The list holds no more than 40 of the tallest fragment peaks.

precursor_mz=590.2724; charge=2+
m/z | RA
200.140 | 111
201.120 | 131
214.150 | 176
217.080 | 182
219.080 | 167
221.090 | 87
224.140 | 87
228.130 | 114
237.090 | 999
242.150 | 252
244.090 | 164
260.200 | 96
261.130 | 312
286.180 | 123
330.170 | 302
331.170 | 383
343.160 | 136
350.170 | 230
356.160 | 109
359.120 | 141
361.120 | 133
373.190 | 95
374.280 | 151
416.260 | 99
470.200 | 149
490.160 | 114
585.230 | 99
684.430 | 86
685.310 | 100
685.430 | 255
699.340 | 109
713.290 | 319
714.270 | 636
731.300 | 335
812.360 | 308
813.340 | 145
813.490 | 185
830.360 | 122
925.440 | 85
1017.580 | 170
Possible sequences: {"QLMDNEVLM[Oxidation]A": "very strong, 99%"}
Theoretical neutral mass: 1178.5311 Da
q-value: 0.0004
From protein: Microsomal glutathione S-transferase 1 (Mgst1, P08011)
Fragment ions: {"237.090": "y2", "350.170": "y3", "242.150": "b2", "373.190": "b3", "731.300": "b6", "830.360": "b7", "219.080": "y2-H2O", "224.140": "b2-H2O", "356.160": "b3-NH3", "470.200": "b4-H2O", "585.230": "b5-NH3", "713.290": "b6-H2O", "714.270": "b6-NH3", "812.360": "b7-H2O", "813.340": "b7-NH3", "925.440": "b8-H2O", "244.090": "int NE", "343.160": "int NEV", "359.120": "int DNE", "490.160": "int MDNE"}

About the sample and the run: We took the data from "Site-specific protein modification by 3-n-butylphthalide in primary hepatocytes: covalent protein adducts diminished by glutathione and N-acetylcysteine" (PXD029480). The sample was prepared from Rattus norvegicus. Cleaved with trypsin. Recorded on Q Exactive HF-X.